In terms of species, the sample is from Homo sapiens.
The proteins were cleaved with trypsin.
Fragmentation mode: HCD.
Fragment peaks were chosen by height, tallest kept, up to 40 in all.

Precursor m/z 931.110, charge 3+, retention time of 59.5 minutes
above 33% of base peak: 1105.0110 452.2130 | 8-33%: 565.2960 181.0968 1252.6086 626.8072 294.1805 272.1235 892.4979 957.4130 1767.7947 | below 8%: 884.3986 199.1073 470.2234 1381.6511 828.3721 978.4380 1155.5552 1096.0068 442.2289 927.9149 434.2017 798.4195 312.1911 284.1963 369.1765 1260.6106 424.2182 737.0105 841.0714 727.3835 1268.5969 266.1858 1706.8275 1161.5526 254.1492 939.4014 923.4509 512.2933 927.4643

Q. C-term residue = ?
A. Arginine, written R.

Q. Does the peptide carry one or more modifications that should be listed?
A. Yes, the peptide has carbamylation on the N-terminus.

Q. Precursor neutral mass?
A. Neutral mass: 2790.308 Da; formula: (m/z − 1.00728) × 3.

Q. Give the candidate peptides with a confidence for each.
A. (carb)-DLPTIPGVTSPSSDEPPMEASQSHLR, probability 99%

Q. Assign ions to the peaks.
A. 512.2933: y4, 727.3835: y6, 798.4195: y7, 927.4643: y8, 1155.5552: y10, 1252.6086: y11, 626.8072: y11(2+), 1381.6511: y12, 1767.7947: y16, 884.3986: y16(2+), 927.9149: y17(2+), 978.4380: y18(2+), 1105.0110: y21(2+), 1161.5526: y22(2+), 1260.6106: y24(2+), 272.1235: b2, 369.1765: b3, 470.2234: b4, 1096.0068: y21-H2O(2+), 452.2130: b4-H2O, 565.2960: b5-H2O, 442.2289: a4, 181.0968: int PT-H2O, 199.1073: int PT, 254.1492: int PGV, 294.1805: int LPT-H2O, 312.1911: int LPT